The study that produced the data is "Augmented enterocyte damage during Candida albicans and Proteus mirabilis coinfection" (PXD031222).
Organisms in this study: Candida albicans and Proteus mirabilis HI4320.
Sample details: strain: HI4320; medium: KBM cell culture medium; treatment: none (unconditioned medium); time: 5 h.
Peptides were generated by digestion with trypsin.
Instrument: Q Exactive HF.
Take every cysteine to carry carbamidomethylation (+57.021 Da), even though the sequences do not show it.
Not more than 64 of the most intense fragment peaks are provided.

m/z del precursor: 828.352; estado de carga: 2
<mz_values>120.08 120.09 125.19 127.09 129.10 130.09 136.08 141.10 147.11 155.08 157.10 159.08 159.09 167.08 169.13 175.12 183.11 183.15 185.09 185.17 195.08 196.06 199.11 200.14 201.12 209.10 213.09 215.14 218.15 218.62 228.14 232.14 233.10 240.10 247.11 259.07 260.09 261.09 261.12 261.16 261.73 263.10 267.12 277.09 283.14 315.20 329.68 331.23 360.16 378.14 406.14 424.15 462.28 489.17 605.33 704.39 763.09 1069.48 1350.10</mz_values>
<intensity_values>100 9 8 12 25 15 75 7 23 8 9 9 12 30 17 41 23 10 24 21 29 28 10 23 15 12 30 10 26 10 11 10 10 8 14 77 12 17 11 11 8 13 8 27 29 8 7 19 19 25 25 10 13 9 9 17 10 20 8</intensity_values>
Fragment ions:
Imm-F 120.08
b2-H2O+ 259.07
Imm-Y 136.08
b2-CH4SO+ 213.09
b2+ 277.09
y2+ 218.15
y1-H2O+ 129.10
b3-H2O+ 406.14
y2-H2O+ 200.14
y1+ 147.11
y9+ 1069.48
y3+ 331.23
b3-CH4SO+ 360.16
y1-NH3+ 130.09
y2-NH3+ 201.12
y4+ 462.28
b3+ 424.15
Proposed peptide: EM[+15.9949]FYTEDFDMLAK
Match confidence: almost certain
Modifications: oxidation on M2
Chemical formula: C74H106N14O25S2
Theoretical neutral mass: 1654.6895 Da
Bonds covered: 7 of 12
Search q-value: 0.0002
Taxon: Proteus mirabilis
Measured neutral mass: 1654.689 Da
Residues the ladder does not order: E1-M2, T5-D9